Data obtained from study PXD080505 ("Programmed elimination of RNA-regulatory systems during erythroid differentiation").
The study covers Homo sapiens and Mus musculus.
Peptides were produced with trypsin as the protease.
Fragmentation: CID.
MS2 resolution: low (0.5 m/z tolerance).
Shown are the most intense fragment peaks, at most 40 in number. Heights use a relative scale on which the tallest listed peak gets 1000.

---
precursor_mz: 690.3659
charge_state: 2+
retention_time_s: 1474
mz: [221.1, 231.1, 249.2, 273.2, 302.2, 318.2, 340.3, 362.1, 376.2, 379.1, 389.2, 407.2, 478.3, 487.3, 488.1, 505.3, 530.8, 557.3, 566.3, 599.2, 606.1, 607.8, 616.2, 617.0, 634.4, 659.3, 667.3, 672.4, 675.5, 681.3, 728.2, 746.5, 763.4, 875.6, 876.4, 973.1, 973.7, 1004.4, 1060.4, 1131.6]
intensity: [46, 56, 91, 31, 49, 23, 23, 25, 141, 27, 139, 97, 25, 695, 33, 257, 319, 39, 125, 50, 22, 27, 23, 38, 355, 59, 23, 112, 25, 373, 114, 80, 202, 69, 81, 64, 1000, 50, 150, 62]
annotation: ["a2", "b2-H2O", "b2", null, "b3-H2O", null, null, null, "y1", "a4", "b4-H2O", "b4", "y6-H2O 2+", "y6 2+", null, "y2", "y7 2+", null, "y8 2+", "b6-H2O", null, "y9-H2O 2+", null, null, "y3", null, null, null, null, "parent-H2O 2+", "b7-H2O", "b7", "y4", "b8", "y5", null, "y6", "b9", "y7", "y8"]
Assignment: FTASPLEEEK(+229.16)
Posterior probability: 99%
Mods: a TMT 6/10/11-plex tag on K10 | Molecular formula: C59[13C]4H99N12[15N]O21 | Monoisotopic mass: 1378.7183 Da | Explained intensity: 90% | Backbone bonds with an ion: 8 of 9 | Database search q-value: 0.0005 | Protein: Biliverdin reductase A (Blvra, Q9CY64)